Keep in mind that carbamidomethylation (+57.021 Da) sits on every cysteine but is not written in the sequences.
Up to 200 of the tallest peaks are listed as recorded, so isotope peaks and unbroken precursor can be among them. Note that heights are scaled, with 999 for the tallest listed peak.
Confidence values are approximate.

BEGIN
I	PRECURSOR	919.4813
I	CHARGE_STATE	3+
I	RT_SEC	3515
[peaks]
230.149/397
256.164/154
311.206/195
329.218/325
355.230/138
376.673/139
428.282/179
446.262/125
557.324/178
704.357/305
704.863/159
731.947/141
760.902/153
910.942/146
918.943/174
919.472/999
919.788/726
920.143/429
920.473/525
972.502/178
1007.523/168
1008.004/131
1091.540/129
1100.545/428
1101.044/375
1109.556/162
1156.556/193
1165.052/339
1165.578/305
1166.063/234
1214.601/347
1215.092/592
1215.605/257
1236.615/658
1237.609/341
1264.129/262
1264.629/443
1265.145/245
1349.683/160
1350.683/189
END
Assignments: 446.262 -> y4, 704.357 -> y6 +EE, 1236.615 -> y11, 1349.683 -> y12 +I, 1007.523 -> y19^2, 1100.545 -> y21^2 +GE, 1165.052 -> y22^2 +E, 1214.601 -> y23^2 +V, 1264.129 -> y24^2 +V, 230.149 -> b2 +TK, 329.218 -> b3 +V, 428.282 -> b4 +V, 557.324 -> b5 +E, 760.902 -> b15^2, 1091.540 -> b21^2, 1156.556 -> y22-NH3^2, 311.206 -> b3-H2O, 919.472 -> p^3, 1101.044 -> y21^2 iso1, 1215.092 -> y23^2 iso1, 1237.609 -> y11 iso1, 1264.629 -> y24^2 iso1, 1350.683 -> y12 iso1
Proposed peptide: TKVVEGEAGGITQHIGAYQIEENGKK, 0.90
Explained intensity: 64%
Bonds covered: 10 of 25
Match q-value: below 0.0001
Taxon: Bacillus atrophaeus
Precursor neutral mass: 2755.422 Da
Order not fixed by the main ion series: T1-K2, G6-E7, A8-H14, G16-I20, N23-K26

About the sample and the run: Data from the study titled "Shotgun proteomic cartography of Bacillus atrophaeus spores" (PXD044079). The sample is from Bacillus atrophaeus ATCC 9372. Recorded for this sample: strain: ATCC 9372; material: spores; extract: SDS-PAGE single band, trypsin digest. Cleaved with trypsin. The mass spectrometer used for acquisition was Q Exactive HF.